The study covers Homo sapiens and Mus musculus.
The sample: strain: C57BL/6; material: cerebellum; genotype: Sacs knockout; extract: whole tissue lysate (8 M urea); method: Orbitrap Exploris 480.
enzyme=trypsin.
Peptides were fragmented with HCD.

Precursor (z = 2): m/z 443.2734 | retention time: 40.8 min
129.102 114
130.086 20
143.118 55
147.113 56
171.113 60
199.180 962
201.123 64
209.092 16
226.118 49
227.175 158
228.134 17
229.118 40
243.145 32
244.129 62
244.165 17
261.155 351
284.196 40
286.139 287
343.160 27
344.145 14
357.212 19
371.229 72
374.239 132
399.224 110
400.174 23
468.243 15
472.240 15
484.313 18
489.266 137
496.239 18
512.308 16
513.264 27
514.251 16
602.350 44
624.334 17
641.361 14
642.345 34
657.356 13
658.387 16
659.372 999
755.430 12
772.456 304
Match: IIGIDINK
Match probability: 0.95
Chemical formula: C40H72N10O12
Calculated monoisotopic mass: 884.5331 Da
Precursor mass error: -1.0 ppm
Share of listed intensity explained: 93%
Assignments:
129.102 114 y1-H2O
130.086 20 y1-NH3
143.118 55 IG-CO internal
147.113 56 y1
171.113 60 IG internal
199.180 962 a2
201.123 64 ID-CO internal
209.092 16 ?
226.118 49 ?
227.175 158 b2
228.134 17 IN internal
229.118 40 ID internal
243.145 32 y2-H2O
244.129 62 y2-NH3
244.165 17 ?
261.155 351 y2
284.196 40 b3
286.139 287 GID internal
343.160 27 DIN internal
344.145 14 ?
357.212 19 y3-NH3
371.229 72 ?
374.239 132 y3
399.224 110 IGID internal
400.174 23 ?
468.243 15 ?
472.240 15 y4-NH3
484.313 18 a5
489.266 137 y4
496.239 18 ?
512.308 16 b5
513.264 27 ?
514.251 16 ?
602.350 44 y5
624.334 17 ?
641.361 14 y6-H2O
642.345 34 y6-NH3
657.356 13 ?
658.387 16 ?
659.372 999 y6
755.430 12 y7-NH3
772.456 304 y7